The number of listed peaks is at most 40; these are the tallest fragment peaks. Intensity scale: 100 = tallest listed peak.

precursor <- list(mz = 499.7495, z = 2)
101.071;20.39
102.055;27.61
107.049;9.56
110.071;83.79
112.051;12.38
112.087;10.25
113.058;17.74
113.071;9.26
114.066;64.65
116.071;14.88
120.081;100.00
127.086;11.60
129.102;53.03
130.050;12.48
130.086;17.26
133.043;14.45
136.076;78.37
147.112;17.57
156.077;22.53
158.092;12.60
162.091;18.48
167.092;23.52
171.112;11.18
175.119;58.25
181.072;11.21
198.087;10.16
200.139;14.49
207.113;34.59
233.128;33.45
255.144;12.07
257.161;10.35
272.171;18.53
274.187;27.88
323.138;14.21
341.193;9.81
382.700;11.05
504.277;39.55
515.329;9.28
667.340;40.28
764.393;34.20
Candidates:
#1 FSPYTEVR (confidence 99%)
Modifications: none | Elemental formula: C46H67N11O14 | Mass error: -2.5 ppm | Cleavages seen: 5 of 7 | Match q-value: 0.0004 | From protein: Deoxyribonuclease-1 (Dnase1, P21704) | Protein positions: 141-148 | Species: Rattus norvegicus | Peptide ends: one end was not made by the enzyme | Order taken from the database: F1-S2, T5-E6
Identified fragments:
y1	175.119
y2	274.187
y4	504.277
y5	667.340
y6	764.393
y6++	382.700
y1-NH3	158.092
y2-NH3	257.161
a2	207.113
E immonium	102.055
R-NH3 immonium	112.087
F immonium	120.081
Y immonium	136.076

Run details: The material is from Rattus norvegicus. Sample conditions: method: nanoLC-MS/MS, data-dependent acquisition, label-free. The protease used was trypsin.